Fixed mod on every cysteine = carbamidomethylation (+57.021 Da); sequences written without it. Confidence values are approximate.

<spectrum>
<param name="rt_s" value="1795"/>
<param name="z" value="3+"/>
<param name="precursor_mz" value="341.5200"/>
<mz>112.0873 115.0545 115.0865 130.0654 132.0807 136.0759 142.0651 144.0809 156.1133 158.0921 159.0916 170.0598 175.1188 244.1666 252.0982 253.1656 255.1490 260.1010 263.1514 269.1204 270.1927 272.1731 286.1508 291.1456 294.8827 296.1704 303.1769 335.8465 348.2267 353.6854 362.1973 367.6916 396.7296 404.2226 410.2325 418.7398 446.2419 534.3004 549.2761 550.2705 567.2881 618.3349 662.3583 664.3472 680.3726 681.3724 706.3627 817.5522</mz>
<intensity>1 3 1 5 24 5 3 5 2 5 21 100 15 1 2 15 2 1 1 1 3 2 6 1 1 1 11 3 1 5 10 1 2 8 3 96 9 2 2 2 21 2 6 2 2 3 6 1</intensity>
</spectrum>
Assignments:
175.1188 y1
303.1769 y2
404.2226 y3
567.2881 y4
362.1973 y5^2+
418.7398 y6^2+
158.0921 y1-NH3
286.1508 y2-NH3
549.2761 y4-H2O
706.3627 y5-NH3
353.6854 y5-NH3^2+
272.1731 a2
335.8465 precursor-NH3^3+
270.1927 LR internal
534.3004 LRYT internal
112.0873 imm(R-NH3)
136.0759 imm(Y)
159.0916 imm(W)
Rank 1: WLRYTQR (probable)
Formula: C47H71N15O11; Mass error: -7.4 ppm; Cleavages seen: 6 of 6; Protein's organism: Homo sapiens; Measured neutral mass: 1021.538 Da; Order not fixed by the main ion series: none

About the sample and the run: Source species: Homo sapiens. Proteolytic enzyme: trypsin. Frag. method: HCD.